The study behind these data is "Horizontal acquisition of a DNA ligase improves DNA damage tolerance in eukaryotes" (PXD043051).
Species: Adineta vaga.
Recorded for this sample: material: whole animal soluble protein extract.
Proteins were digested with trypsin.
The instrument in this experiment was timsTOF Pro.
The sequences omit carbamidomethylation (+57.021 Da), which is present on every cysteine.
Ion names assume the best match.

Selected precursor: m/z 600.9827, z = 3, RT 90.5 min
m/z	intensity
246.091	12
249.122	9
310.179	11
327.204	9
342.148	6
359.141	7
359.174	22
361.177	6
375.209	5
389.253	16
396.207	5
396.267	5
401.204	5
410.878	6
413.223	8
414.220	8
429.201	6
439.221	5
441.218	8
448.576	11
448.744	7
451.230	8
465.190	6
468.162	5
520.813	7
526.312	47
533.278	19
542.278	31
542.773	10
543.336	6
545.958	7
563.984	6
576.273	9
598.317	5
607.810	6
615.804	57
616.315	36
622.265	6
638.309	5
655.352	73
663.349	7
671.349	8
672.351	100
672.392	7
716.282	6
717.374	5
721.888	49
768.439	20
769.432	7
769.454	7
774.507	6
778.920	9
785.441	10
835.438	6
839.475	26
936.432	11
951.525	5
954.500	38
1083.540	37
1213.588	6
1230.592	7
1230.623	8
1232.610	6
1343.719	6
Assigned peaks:
389.253  y3 +LTR
526.312  y4 +H
655.352  y5 +E
768.439  y6 +L
839.475  y7 +A
954.500  y8 +D
1083.540  y9 +E
542.278  y9^2+
1230.623  y10 +F
615.804  y10^2+
1343.719  y11 +L
672.351  y11^2+
721.888  y12^2+ +V
835.438  y14^2+ +NL
246.091  b2 +MN
359.174  b3 +L
533.278  y9-18^2+
1213.588  y10-17
663.349  y11-18^2+
769.432  y13-18^2+
342.148  b3-17
441.218  b4-17
327.204  NLV internal
429.201  EDAL internal
451.230  ALEH internal
Peptide call: MNLVLFEDALEHLTR
Estimated confidence: 0.50
Not ruled out: MNLVLFEDAIEHLTR 0.50
I/L variants: identical fragment masses.